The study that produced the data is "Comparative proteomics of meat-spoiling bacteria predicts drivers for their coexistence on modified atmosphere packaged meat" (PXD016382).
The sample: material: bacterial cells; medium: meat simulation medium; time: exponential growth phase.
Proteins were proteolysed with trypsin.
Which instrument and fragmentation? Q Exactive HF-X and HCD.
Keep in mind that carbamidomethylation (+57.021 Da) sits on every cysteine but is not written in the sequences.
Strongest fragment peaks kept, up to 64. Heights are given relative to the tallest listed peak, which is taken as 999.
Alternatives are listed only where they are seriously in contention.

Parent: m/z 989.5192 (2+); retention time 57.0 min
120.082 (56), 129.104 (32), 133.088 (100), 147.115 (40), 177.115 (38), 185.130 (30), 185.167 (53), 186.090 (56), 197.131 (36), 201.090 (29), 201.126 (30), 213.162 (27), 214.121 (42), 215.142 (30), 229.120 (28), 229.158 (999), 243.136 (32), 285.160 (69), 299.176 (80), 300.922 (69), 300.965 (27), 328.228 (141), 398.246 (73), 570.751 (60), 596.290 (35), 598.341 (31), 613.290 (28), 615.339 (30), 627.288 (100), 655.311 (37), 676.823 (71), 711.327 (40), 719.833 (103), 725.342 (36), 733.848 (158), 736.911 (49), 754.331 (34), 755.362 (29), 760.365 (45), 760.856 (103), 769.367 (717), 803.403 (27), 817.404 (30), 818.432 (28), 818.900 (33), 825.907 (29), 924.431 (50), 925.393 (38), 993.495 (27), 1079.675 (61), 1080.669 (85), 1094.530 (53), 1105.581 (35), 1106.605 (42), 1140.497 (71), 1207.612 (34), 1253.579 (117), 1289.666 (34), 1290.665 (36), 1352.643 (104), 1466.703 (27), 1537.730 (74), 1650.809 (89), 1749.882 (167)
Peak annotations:
y2 229.158
b15^2+ 769.367
b17 1749.882
b14^2+ 733.848
y3 328.228
b12 1253.579
b13 1352.643
b15-NH3^2+ 760.856
b12^2+ 627.288
b16 1650.809
int NAI 299.176
b15 1537.730
int IVNA 398.246
b11 1140.497
b13^2+ 676.823
int VNA 285.160
b11^2+ 570.751
int NA 186.090
int IV-CO 185.167
b15-H2O^2+ 760.365
int VN 214.121
b9 925.393
b14-NH3^2+ 725.342
int VP 197.131
b7 754.331
a2 201.126
b16-NH3^2+ 817.404
int AI 185.130
b16^2+ 825.907
int EA 201.090
b2 229.120
int IV 213.162
b14 1466.703
Proposed sequence: VEGMEAHGNSQIVNAIVPL (prob. 99%)
Chemical formula: C85H140N24O28S; Precursor mass error: +12.6 ppm; Explained intensity: 74%; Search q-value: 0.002; Observed mass: 1977.024 Da; Cleavage: one end was not made by the enzyme